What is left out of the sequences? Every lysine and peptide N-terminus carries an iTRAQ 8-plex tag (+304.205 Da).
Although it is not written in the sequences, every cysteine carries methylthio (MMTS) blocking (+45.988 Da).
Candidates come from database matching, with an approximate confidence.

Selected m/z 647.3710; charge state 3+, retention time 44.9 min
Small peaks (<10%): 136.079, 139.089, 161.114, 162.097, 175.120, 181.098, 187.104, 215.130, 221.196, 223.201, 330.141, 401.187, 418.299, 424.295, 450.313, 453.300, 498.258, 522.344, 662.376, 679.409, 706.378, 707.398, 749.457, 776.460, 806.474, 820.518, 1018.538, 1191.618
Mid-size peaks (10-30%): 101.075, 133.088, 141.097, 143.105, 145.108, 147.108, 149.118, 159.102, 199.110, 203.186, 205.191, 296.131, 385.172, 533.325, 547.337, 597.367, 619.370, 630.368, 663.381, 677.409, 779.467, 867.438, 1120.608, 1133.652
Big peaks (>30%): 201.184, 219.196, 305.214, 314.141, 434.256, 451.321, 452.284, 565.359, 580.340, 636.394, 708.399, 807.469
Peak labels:
y(1): 451.321
y(2): 565.359
y(3): 636.394
y(5): 820.518
y(8): 1133.652
b(1): 452.284
b(2): 580.340
b(3): 708.399
b(4): 807.469
b(7): 1120.608
b(8): 1191.618
y(3)-NH3: 619.370
a(4): 779.467
internal PTDA: 385.172
internal PTDAL: 498.258
intact tag: 305.214
Top candidate: FQQVPTDALANK (0.99)
Monoisotopic mass: 1939.0988 Da
Precursor mass error: -3.9 ppm
Organism: Homo sapiens
Precursor neutral mass: 1939.091 Da

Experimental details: Species of origin: Homo sapiens. Experimental condition: strain: Calu-3; material: cells. The digesting enzyme was trypsin. Which instrument? TripleTOF 5600.